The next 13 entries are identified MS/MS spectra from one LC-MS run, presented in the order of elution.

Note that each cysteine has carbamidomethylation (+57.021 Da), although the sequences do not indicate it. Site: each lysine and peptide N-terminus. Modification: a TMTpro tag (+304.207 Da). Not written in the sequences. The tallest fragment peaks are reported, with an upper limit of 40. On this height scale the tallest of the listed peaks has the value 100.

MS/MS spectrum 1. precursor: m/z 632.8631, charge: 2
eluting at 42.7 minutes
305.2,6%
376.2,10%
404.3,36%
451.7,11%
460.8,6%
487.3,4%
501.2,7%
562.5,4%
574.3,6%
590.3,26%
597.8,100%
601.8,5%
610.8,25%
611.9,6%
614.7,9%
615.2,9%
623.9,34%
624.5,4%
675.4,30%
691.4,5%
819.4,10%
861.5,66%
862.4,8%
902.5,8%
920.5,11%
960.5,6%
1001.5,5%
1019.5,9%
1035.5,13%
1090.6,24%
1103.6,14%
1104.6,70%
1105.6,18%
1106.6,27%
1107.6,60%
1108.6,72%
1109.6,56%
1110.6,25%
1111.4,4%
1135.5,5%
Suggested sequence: VGETGATVAR
P(correct): 99%
Chemical formula: C47[13C]7H94N14[15N]2O18; Precursor mass error: +0.7 ppm; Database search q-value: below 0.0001; Protein's organism: Streptomyces formicae
Explained peaks:
| m/z | ion |
|---|---|
| 574.3 | y6 |
| 675.4 | y7 |
| 861.5 | y9 |
| 404.3 | b1 |
| 590.3 | b3 |
| 691.4 | b4 |
| 819.4 | b6 |
| 920.5 | b7 |
| 1019.5 | b8 |
| 1090.6 | b9 |
| 902.5 | b7-H2O |
| 1001.5 | b8-H2O |
| 376.2 | a1 |
| 562.5 | a3 |
| 623.9 | precursor-H2O++ |
| 862.4 | y9 isotope |

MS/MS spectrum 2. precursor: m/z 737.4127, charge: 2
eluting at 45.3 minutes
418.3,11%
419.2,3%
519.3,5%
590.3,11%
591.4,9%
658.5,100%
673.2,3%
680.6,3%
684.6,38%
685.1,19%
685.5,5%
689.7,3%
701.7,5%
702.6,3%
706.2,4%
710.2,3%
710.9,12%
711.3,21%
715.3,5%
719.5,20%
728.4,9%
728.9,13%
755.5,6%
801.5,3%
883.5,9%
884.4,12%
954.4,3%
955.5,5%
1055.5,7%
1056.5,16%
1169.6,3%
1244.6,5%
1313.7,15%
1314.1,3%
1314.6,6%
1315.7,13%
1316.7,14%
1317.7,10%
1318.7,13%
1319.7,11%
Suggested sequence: LTAQHVM[Oxidation]TPR
P(correct): 90%
Chemical formula: C57[13C]7H109N17[15N]2O18S; Precursor mass error: +1.0 ppm; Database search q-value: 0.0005
Explained peaks:
| m/z | ion |
|---|---|
| 884.4 | y7 |
| 955.5 | y8 |
| 1056.5 | y9 |
| 418.3 | b1 |
| 519.3 | b2 |
| 590.3 | b3 |
| 954.4 | b6 |
| 728.4 | precursor-H2O++ |
| 419.2 | b1 isotope |

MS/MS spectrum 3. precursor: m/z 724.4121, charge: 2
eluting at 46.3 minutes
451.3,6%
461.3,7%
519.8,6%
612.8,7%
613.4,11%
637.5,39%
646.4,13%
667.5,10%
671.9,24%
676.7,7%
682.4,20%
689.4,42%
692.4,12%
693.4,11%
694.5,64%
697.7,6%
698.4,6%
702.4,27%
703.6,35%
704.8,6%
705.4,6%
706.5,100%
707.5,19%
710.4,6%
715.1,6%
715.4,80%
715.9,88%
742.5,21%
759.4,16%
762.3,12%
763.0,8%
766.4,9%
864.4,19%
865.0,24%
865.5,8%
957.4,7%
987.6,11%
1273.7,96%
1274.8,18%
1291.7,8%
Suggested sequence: RVEITGPTDR
P(correct): 90%
Chemical formula: C55[13C]7H107N17[15N]2O20; Precursor mass error: -1.3 ppm; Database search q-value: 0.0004
Explained peaks:
| m/z | ion |
|---|---|
| 646.4 | y6 |
| 759.4 | y7 |
| 987.6 | y9 |
| 461.3 | b1 |
| 689.4 | b3 |
| 1273.7 | b9 |
| 637.5 | b9++ |
| 715.4 | precursor-H2O++ |
| 1274.8 | b9 isotope |

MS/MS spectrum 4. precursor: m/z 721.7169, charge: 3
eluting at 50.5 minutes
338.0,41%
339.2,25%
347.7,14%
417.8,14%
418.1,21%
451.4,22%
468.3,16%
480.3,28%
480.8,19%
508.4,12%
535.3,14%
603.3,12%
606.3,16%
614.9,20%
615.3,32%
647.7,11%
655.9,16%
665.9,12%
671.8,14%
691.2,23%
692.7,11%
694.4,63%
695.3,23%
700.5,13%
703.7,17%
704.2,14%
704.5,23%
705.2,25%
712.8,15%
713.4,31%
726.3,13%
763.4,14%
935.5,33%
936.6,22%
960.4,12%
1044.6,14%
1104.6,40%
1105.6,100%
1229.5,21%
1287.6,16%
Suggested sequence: GTGATAATPDGPPAPPPVER
P(correct): 90%
Chemical formula: C88[13C]7H152N24[15N]2O31; Precursor mass error: -0.2 ppm; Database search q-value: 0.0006; Protein's organism: Streptomyces formicae
Explained peaks:
| m/z | ion |
|---|---|
| 694.4 | y6 |
| 347.7 | y6++ |
| 480.3 | y9++ |
| 615.3 | y12++ |
| 763.4 | b6 |
| 935.5 | b8 |
| 603.3 | b11++ |
| 695.3 | y6 isotope |
| 936.6 | b8 isotope |

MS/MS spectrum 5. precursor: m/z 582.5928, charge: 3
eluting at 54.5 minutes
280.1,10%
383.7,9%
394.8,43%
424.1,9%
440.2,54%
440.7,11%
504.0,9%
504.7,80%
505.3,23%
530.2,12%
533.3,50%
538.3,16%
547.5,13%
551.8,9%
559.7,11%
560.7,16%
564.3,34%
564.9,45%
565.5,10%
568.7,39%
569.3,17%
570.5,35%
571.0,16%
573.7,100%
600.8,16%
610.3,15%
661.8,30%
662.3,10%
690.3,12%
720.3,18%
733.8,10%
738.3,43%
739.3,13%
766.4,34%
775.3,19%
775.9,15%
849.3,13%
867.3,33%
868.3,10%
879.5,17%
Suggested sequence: VSDCIEGADAGSTC
P(correct): 90%
Chemical formula: C62[13C]7H113N17[15N]2O29S2; Precursor mass error: -0.2 ppm; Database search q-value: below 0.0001; Protein's organism: Streptomyces formicae
Explained peaks:
| m/z | ion |
|---|---|
| 280.1 | y2 |
| 424.1 | y4 |
| 610.3 | y6 |
| 738.3 | y8 |
| 867.3 | y9 |
| 766.4 | b4 |
| 879.5 | b5 |
| 533.3 | b7++ |
| 568.7 | b8++ |
| 661.8 | b10++ |
| 690.3 | b11++ |
| 733.8 | b12++ |
| 720.3 | y8-H2O |
| 849.3 | y9-H2O |
| 775.3 | b13-H2O++ |
| 739.3 | y8 isotope |
| 868.3 | y9 isotope |

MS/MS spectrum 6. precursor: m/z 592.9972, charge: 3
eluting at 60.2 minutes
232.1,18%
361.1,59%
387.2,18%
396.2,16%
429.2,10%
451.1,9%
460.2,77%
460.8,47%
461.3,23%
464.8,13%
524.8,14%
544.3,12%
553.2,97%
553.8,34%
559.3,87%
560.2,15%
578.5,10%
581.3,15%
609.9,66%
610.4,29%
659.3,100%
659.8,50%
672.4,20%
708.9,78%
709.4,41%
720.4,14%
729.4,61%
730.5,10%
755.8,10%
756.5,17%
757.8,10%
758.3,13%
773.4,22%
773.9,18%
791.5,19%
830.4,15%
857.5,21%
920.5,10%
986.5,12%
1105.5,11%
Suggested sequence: SIAGSAEQGIVVEGR
P(correct): 99%
Chemical formula: C69[13C]7H130N20[15N]2O26; Precursor mass error: -0.3 ppm; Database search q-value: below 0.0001; Protein's organism: Streptomyces formicae
Explained peaks:
| m/z | ion |
|---|---|
| 232.1 | y2 |
| 361.1 | y3 |
| 460.2 | y4 |
| 559.3 | y5 |
| 672.4 | y6 |
| 729.4 | y7 |
| 857.5 | y8 |
| 429.2 | y8++ |
| 986.5 | y9 |
| 720.4 | b5 |
| 791.5 | b6 |
| 396.2 | b6++ |
| 920.5 | b7 |
| 460.8 | b7++ |
| 524.8 | b8++ |
| 1105.5 | b9 |
| 553.2 | b9++ |
| 609.9 | b10++ |
| 659.3 | b11++ |
| 708.9 | b12++ |
| 773.9 | b13++ |
| 544.3 | b9-H2O++ |
| 560.2 | y5 isotope |
| 730.5 | y7 isotope |

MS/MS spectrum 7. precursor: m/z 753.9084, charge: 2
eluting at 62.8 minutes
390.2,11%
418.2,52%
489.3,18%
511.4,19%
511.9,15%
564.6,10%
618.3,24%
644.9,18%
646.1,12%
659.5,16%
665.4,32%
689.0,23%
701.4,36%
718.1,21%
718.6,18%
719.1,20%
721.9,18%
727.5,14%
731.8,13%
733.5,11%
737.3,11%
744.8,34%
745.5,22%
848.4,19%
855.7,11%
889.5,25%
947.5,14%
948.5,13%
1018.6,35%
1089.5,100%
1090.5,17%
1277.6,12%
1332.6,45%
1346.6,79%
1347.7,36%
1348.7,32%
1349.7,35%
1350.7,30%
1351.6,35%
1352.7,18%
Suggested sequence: LAGLTEAEQDR
P(correct): 99%
Chemical formula: C57[13C]7H108N16[15N]2O23; Precursor mass error: +0.8 ppm; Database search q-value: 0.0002; Protein's organism: Streptomyces formicae
Explained peaks:
| m/z | ion |
|---|---|
| 418.2 | y3 |
| 618.3 | y5 |
| 848.4 | y7 |
| 1018.6 | y9 |
| 1089.5 | y10 |
| 489.3 | b2 |
| 659.5 | b4 |
| 889.5 | b6 |
| 1332.6 | b10 |
| 390.2 | a1 |
| 744.8 | precursor-H2O++ |
| 1090.5 | y10 isotope |

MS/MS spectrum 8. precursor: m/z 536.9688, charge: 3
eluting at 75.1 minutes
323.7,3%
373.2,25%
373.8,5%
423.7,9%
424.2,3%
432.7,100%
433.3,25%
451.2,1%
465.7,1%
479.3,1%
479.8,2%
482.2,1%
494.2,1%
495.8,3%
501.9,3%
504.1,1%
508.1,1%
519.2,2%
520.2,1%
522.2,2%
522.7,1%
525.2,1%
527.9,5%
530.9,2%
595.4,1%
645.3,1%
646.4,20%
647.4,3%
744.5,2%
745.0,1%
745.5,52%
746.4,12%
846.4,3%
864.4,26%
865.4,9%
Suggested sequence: VELVPDGTFTAR
P(correct): 90%
Chemical formula: C66[13C]7H118N16[15N]2O22; Precursor mass error: +0.1 ppm; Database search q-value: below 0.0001; Protein's organism: Streptomyces formicae
Explained peaks:
| m/z | ion |
|---|---|
| 864.4 | y8 |
| 432.7 | y8++ |
| 646.4 | b3 |
| 745.5 | b4 |
| 373.2 | b4++ |
| 846.4 | y8-H2O |
| 423.7 | y8-H2O++ |
| 647.4 | b3 isotope |
| 746.4 | b4 isotope |
| 865.4 | y8 isotope |

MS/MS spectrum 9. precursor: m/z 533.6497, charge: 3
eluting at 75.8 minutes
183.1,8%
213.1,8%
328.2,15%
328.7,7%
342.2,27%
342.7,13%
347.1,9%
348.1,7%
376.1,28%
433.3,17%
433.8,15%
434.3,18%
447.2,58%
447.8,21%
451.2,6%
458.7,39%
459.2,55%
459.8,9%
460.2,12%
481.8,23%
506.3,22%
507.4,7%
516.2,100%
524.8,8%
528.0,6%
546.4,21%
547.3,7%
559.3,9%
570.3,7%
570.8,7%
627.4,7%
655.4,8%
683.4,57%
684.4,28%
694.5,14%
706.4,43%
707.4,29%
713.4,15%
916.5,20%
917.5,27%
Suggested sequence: LAGHPIFVLGDR
P(correct): 99%
Chemical formula: C68[13C]7H120N18[15N]2O18; Precursor mass error: +0.5 ppm; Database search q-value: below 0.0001; Protein's organism: Streptomyces formicae
Explained peaks:
| m/z | ion |
|---|---|
| 347.1 | y3 |
| 460.2 | y4 |
| 559.3 | y5 |
| 706.4 | y6 |
| 916.5 | y8 |
| 459.2 | y8++ |
| 546.4 | b3 |
| 683.4 | b4 |
| 342.2 | b4++ |
| 447.2 | b6++ |
| 570.8 | b8++ |
| 627.4 | b9++ |
| 713.4 | b11++ |
| 655.4 | b10++ or a4 |
| 547.3 | b3 isotope |
| 684.4 | b4 isotope |

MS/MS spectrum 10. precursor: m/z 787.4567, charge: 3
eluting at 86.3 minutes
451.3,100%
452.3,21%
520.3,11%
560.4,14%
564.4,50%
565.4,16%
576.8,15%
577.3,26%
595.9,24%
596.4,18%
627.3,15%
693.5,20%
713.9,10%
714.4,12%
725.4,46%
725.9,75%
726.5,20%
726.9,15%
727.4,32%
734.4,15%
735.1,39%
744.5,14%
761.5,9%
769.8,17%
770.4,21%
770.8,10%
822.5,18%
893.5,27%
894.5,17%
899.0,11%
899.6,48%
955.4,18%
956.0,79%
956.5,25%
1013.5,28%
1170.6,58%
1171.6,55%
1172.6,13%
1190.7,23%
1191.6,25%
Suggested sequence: IAAPSPESLPTVAEEIK
P(correct): 99%
Chemical formula: C94[13C]14H180N20[15N]4O33; Precursor mass error: -0.6 ppm; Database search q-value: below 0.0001; Protein's organism: Streptomyces formicae
Explained peaks:
| m/z | ion |
|---|---|
| 451.3 | y1 |
| 564.4 | y2 |
| 693.5 | y3 |
| 822.5 | y4 |
| 893.5 | y5 |
| 1190.7 | y8 |
| 595.9 | y8++ |
| 560.4 | b3 |
| 744.5 | b5 |
| 1170.6 | b9 |
| 734.4 | b12++ |
| 899.0 | b15++ |
| 956.0 | b16++ |
| 520.3 | b8-H2O++ |
| 725.4 | b12-H2O++ |
| 452.3 | y1 isotope |
| 565.4 | y2 isotope |
| 894.5 | y5 isotope |

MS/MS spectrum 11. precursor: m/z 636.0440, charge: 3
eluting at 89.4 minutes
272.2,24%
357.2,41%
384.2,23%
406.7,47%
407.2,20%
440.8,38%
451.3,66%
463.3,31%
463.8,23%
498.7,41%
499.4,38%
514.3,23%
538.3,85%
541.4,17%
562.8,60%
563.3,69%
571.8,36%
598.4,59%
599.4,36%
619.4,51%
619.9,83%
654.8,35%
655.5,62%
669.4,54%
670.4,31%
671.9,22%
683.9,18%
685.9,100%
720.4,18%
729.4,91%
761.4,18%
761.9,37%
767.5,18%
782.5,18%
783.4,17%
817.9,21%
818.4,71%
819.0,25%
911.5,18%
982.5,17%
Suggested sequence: AAEHVLAQLAGGVIPR
P(correct): 99%
Chemical formula: C79[13C]7H145N23[15N]2O23; Precursor mass error: -1.0 ppm; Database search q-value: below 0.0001; Protein's organism: Streptomyces formicae
Explained peaks:
| m/z | ion |
|---|---|
| 272.2 | y2 |
| 541.4 | y5 |
| 598.4 | y6 |
| 669.4 | y7 |
| 782.5 | y8 |
| 357.2 | b4++ |
| 406.7 | b5++ |
| 463.3 | b6++ |
| 498.7 | b7++ |
| 563.3 | b8++ |
| 619.4 | b9++ |
| 654.8 | b10++ |
| 683.9 | b11++ |
| 761.9 | b13++ |
| 818.4 | b14++ |
| 670.4 | y7 isotope |

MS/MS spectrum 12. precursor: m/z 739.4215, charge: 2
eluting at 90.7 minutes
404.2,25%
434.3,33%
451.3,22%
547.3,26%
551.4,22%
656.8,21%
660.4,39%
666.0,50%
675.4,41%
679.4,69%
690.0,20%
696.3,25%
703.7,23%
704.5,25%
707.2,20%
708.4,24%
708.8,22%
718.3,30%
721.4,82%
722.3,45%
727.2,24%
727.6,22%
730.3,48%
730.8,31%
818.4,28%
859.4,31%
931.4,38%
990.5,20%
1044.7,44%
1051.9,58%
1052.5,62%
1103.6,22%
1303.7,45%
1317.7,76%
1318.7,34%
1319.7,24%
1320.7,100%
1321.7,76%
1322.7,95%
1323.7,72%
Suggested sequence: ELLAQMLAER
P(correct): 99%
Chemical formula: C58[13C]7H113N15[15N]2O19S; Precursor mass error: -0.7 ppm; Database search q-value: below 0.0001; Protein's organism: Streptomyces formicae
Explained peaks:
| m/z | ion |
|---|---|
| 818.4 | y7 |
| 931.4 | y8 |
| 1044.7 | y9 |
| 434.3 | b1 |
| 547.3 | b2 |
| 660.4 | b3 |
| 859.4 | b5 |
| 990.5 | b6 |
| 1103.6 | b7 |
| 1303.7 | b9 |
| 730.3 | precursor-H2O++ |

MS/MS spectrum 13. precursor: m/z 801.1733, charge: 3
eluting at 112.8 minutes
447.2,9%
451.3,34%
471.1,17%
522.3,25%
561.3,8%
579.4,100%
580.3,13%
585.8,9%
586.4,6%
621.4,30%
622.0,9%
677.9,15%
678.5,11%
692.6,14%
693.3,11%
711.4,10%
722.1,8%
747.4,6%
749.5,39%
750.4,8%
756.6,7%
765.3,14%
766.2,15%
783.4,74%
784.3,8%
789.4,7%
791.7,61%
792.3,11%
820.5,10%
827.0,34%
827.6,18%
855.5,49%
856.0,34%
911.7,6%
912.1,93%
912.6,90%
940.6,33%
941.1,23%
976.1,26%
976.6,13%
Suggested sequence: TAPLAVTIVALNLAGIGAK
P(correct): 90%
Chemical formula: C98[13C]14H195N23[15N]4O29; Precursor mass error: +0.6 ppm; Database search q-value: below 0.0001; Protein's organism: Streptomyces formicae
Explained peaks:
| m/z | ion |
|---|---|
| 451.3 | y1 |
| 522.3 | y2 |
| 579.4 | y3 |
| 692.6 | y4 |
| 749.5 | y5 |
| 820.5 | y6 |
| 585.8 | b9++ |
| 621.4 | b10++ |
| 677.9 | b11++ |
| 791.7 | b13++ |
| 827.0 | b14++ |
| 855.5 | b15++ |
| 912.1 | b16++ |
| 976.1 | b18++ |
| 561.3 | y3-H2O |
| 940.6 | b17++ or b7-H2O |
| 580.3 | y3 isotope |
| 750.4 | y5 isotope |

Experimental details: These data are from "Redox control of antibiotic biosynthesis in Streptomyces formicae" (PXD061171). Derived from Streptomyces formicae. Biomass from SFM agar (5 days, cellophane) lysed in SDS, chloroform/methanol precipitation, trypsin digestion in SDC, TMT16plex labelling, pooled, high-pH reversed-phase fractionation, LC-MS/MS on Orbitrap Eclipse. The sample: material: whole-cell biomass; medium: SFM agar; time: 5 days growth. The digesting enzyme was trypsin. The mass spectrometer used was Orbitrap Eclipse, with CID as the fragmentation method. The fragment scans are low resolution (about ±0.5 m/z).